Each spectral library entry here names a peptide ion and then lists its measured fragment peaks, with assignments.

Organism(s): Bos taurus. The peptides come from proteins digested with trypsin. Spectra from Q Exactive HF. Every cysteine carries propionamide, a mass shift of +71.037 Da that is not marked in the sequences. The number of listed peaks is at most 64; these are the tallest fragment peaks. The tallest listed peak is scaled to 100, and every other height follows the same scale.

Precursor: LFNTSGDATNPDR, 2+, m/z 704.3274
[212.967,100],
[233.165,91] = a2,
[845.376,52] = y8,
[932.406,50] = y9,
[1147.496,49] = y11,
[261.159,42] = b2,
[1033.452,39] = y10,
[673.320,38] = y6,
[175.120,30] = y1,
[120.081,28] = imm F,
[546.414,27],
[1339.793,24],
[1026.164,23],
[497.468,23],
[129.102,20],
[132.897,19]
Confidence: very high

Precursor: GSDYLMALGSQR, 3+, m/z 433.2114
[143.118,100],
[447.231,67] = y4,
[120.081,36],
[175.119,29] = y1,
[560.314,27] = y5,
[171.113,27],
[659.290,26],
[772.375,26],
[157.133,23],
[98.984,20],
[104.053,19] = imm M,
[631.357,19] = y6,
[159.113,14],
[185.165,14],
[136.076,14] = imm Y,
[762.387,14] = y7,
[530.249,13],
[958.475,12],
[573.285,11],
[240.135,11] = int LGS-H2O,
[185.129,11],
[110.072,11],
[339.201,10],
[390.208,10] = y3,
[210.949,10],
[436.226,9],
[101.071,9] = imm Q,
[227.103,9],
[303.580,7],
[543.789,7],
[386.688,7],
[258.144,7] = int LGS,
[688.316,7],
[359.239,7],
[199.107,7],
[279.097,7],
[251.104,7],
[117.066,7] = a2,
[145.061,6] = b2,
[147.113,6],
[536.236,6] = b5,
[564.797,6],
[129.102,6],
[787.383,6],
[479.743,6],
[429.221,6] = y4-H2O,
[471.214,6],
[303.544,6],
[187.108,6],
[395.160,6],
[208.953,6],
[487.303,6],
[169.133,5],
[133.061,5],
[324.145,5],
[187.144,5],
[201.123,5],
[815.789,5],
[399.214,5],
[288.200,5],
[277.155,5],
[249.159,5],
[565.153,5],
[213.159,4]
Confidence: very high

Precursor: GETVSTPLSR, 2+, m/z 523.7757
[262.139,100],
[86.097,35] = imm L/I,
[235.143,32],
[147.113,30],
[660.370,28] = y6,
[129.102,27],
[169.133,22],
[751.377,21],
[212.966,19],
[175.119,17] = y1,
[136.076,16],
[472.286,16] = y4,
[197.128,16],
[263.138,15],
[169.097,14],
[474.252,14],
[84.081,14],
[378.166,13],
[141.102,13],
[361.208,12],
[572.276,12],
[288.119,10] = b3,
[226.119,10],
[270.108,10] = b3-H2O,
[187.071,10] = b2,
[120.081,10],
[759.433,9] = y7,
[244.130,9],
[110.071,9],
[130.086,8],
[102.055,7] = imm E,
[949.435,7],
[234.143,7],
[514.758,7],
[878.396,6],
[173.129,6],
[850.436,6],
[537.278,6],
[159.077,6] = a2,
[298.139,6],
[84.045,6] = imm E-H2O,
[636.352,5],
[101.071,5],
[341.180,5],
[143.116,5],
[749.361,5],
[223.156,5],
[74.060,5] = imm T,
[286.644,5],
[201.122,5],
[161.074,4],
[270.142,4],
[624.341,4],
[860.472,4] = y8,
[187.145,4],
[246.181,4],
[109.040,4],
[449.697,4],
[573.339,4] = y5,
[246.873,4],
[183.150,4],
[444.209,4],
[245.245,4],
[301.588,4]
Confidence: very high

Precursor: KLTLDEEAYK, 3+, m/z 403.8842
[120.081,100],
[86.097,76] = imm L/I,
[147.113,61] = y1,
[234.145,50],
[129.102,48] = y1-H2O,
[84.081,38] = imm K-NH3,
[277.118,32],
[347.229,28],
[102.055,28] = imm E,
[185.165,27],
[130.087,22] = y1-NH3,
[359.266,20],
[488.308,20],
[476.270,19],
[84.045,18] = imm E-H2O,
[136.076,17] = imm Y,
[155.082,15],
[175.118,15],
[458.260,14],
[244.165,12],
[330.141,12],
[213.159,12],
[183.112,12],
[88.040,11] = imm D,
[587.374,11],
[183.077,10],
[204.134,10],
[110.072,10],
[216.135,10],
[201.124,10],
[381.212,9] = y3,
[577.364,8],
[302.151,8],
[623.341,7],
[212.963,7],
[215.140,7],
[343.232,7] = b3,
[310.176,6] = y2,
[576.363,6],
[492.246,6] = y4-H2O,
[249.125,6],
[318.220,6],
[312.173,6],
[510.257,6] = y4,
[260.197,6],
[395.218,6],
[456.320,5] = b4,
[639.296,5] = y5,
[571.348,5] = b5,
[229.117,5],
[185.129,5],
[141.066,5],
[303.169,4],
[157.133,4],
[101.108,4] = a1,
[350.731,4],
[288.204,4],
[456.247,4],
[621.287,4] = y5-H2O,
[213.088,4],
[169.134,4],
[197.128,4],
[203.129,4],
[386.241,3]
Confidence: very high